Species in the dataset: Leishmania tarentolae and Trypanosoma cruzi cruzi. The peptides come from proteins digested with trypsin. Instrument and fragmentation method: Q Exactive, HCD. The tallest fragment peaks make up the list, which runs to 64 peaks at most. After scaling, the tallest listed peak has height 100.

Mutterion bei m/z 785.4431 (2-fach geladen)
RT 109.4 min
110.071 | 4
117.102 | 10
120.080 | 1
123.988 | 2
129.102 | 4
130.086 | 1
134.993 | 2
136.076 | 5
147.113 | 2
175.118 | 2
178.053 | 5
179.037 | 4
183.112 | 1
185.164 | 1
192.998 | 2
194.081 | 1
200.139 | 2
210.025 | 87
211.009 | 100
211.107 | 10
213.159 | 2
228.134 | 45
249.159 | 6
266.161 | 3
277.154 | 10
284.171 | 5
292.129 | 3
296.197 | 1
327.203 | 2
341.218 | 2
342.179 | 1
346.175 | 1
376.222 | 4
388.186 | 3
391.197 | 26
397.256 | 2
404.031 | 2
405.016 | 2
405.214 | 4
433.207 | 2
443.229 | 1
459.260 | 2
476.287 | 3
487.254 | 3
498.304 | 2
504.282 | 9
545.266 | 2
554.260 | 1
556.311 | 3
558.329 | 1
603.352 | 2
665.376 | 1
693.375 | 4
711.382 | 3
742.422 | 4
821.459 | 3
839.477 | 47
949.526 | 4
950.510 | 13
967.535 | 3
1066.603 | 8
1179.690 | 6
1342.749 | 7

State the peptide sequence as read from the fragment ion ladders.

The precursor sits at m/z 785.4431 with charge 2+, so the neutral mass is 1568.872 Da.

y ions in order from the C-terminus, measured from water plus a proton (19.018):
y1 147.113: +128.095 = K
y2 284.171: +137.058 = H
y3 397.256: +113.085 = L/I
y4 498.304: +101.048 = T
y6 742.422: +244.118 = perhaps F + P, or L/I + M (order unknown)
y7 839.477: +97.055 = P
y8 967.535: +128.058 = Q
y9 1066.603: +99.068 = V
y10 1179.690: +113.087 = L/I
y11 1342.749: +163.059 = Y
From the last y ion to the whole peptide (MH+): 227.13 = perhaps A + R, or L/I + N, or Q + V (order unknown)

b-ion series, N-terminus onward, starting at 1.007 (a proton):
b2 228.134: +227.127 = perhaps A + R, or L/I + N, or Q + V (order unknown)
b3 391.197: +163.063 = Y
b4 504.282: +113.085 = L/I
b5 603.352: +99.070 = V

The steps fix (227.127 Da)YLVQP(244.118 Da)TLHK, where a mass stands for residues that they leave open. L is written for L/I.

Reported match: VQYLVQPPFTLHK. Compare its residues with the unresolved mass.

The gap of 227.127 is VQ, calculated 227.127.
The gap of 244.118 is PF, calculated 244.121.
Calculated mass 1568.871 Da; observed 1568.872 Da.

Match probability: 0.99
Fragment annotation:
m/z 110.071: imm. H
m/z 120.080: imm. F
m/z 129.102: y1-H2O
m/z 130.086: y1-NH3
m/z 136.076: imm. Y
m/z 147.113: y1
m/z 185.164: internal LV-CO
m/z 200.139: a2
m/z 211.107: b2-NH3
m/z 213.159: internal LV
m/z 228.134: b2
m/z 249.159: internal YL-CO
m/z 266.161: y2-H2O
m/z 277.154: internal YL
m/z 284.171: y2
m/z 292.129: internal QY
m/z 341.218: internal LVQ
m/z 342.179: internal PPF
m/z 346.175: internal PFT
m/z 376.222: internal YLV
m/z 391.197: b3
m/z 397.256: y3
m/z 405.214: internal QYL
m/z 443.229: internal PPFT
m/z 459.260: internal PFTL
m/z 476.287: a4
m/z 487.254: b4-NH3
m/z 498.304: y4
m/z 504.282: b4
m/z 556.311: internal PPFTL
m/z 603.352: b5
m/z 693.375: internal PPFTLH
m/z 742.422: y6
m/z 821.459: y7-H2O
m/z 839.477: y7
m/z 949.526: y8-H2O
m/z 950.510: y8-NH3
m/z 967.535: y8
m/z 1066.603: y9
m/z 1179.690: y10
m/z 1342.749: y11